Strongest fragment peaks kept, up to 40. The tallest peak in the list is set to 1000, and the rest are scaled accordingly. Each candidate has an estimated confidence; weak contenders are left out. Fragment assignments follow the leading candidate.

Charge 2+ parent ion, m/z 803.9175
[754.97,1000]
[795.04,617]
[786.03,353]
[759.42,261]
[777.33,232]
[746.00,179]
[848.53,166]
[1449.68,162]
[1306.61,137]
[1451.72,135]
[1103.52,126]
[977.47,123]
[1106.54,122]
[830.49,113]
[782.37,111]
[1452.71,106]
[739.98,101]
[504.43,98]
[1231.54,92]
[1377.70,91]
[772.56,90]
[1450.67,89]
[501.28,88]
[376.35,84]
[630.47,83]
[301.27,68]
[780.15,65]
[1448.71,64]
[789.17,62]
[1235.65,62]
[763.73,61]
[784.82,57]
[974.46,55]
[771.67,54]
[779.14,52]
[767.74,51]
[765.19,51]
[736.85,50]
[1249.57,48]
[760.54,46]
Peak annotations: 376.35 is y1 +K[+229.1629]; 504.43 is y2 +Q; 777.33 is y5 +GSE; 848.53 is y6 +A; 977.47 is y7 +E; 1106.54 is y8 +E; 1235.65 is y9 +E; 1306.61 is y10 +A; 301.27 is b1 +[+229.1629]-A; 501.28 is b3 +AE; 630.47 is b4 +E; 759.42 is b5 +E; 974.46 is b8 +AGS; 1103.52 is b9 +E; 1231.54 is b10 +Q; 830.49 is b6 or y6-H2O; 795.04 is p-H2O²⁺; 760.54 is b5 13C
Peptide matches:
- [+229.1629]-AAEEEAGSEQK[+229.1629] | 99%
Molecular formula: C61[13C]8H113N15[15N]2O26
Precursor mass error: -2.9 ppm
Matched intensity: 46%
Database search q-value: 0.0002
From protein: Msx2-interacting protein (SPEN, Q96T58)
Location: 2032-2042
Species: Homo sapiens
Residues the ladder does not order: G7-S8

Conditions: Taxonomy: Homo sapiens. The peptides come from proteins digested with trypsin. Instrument and fragmentation method: Orbitrap Fusion Lumos, CID. Fragment tolerance: 0.5 m/z.